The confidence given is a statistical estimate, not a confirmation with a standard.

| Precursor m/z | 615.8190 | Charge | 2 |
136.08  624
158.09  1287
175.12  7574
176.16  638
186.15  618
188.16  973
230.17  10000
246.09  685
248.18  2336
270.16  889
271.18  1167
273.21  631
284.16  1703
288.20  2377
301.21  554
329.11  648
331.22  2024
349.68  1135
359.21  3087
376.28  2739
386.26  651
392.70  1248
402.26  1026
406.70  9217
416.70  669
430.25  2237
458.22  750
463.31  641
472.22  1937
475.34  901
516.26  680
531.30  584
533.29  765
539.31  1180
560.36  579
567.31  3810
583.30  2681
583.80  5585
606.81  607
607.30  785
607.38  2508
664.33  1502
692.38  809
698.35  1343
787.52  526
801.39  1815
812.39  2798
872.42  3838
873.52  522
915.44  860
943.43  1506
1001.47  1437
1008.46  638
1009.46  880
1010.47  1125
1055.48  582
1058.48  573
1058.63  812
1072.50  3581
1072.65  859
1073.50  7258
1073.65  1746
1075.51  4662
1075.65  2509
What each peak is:
  175.12 y(1)
  288.20 y(2)
  533.29 y(4)
  664.33 y(5)
  801.39 y(6)
  872.42 y(7)
  359.21 b(1)
  430.25 b(2)
  567.31 b(3)
  698.35 b(4)
  349.68 b(4)^2
  812.39 b(5)
  406.70 b(5)^2
  943.43 b(6)
  472.22 b(6)^2
  158.09 y(1)-17
  271.18 y(2)-17
  516.26 y(4)-17
  331.22 a(1)
  402.26 a(2)
  539.31 a(3)
  915.44 a(6)
  606.81 parent-18^2
  607.30 parent-17^2
  246.09 int(MN)
  230.17 cleaved tag
Assignment: (+229.16)-EAHMNMLR
Confidence: secure
Alternatives: n/a
Molecular formula: C48[13C]4H88N15[15N]O14S2
Theoretical neutral mass: 1229.6212 Da
Precursor mass error: +1.8 ppm
Matched intensity: 53%
Protein: beta-mannosidase (beta-Man, Q9VMY5)
Organism: Drosophila melanogaster
Precursor neutral mass: 1229.623 Da

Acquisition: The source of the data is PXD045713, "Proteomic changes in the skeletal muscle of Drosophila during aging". Taxonomy: Drosophila melanogaster. Conditions of this sample: run type: fraction series; strain: w1118; material: thorax (skeletal muscle), male; mixed conditions: age 1 week and 8 weeks; fraction: 15. Digestion of the proteins employed trypsin. Mass spectrometer Orbitrap Fusion, fragmentation HCD.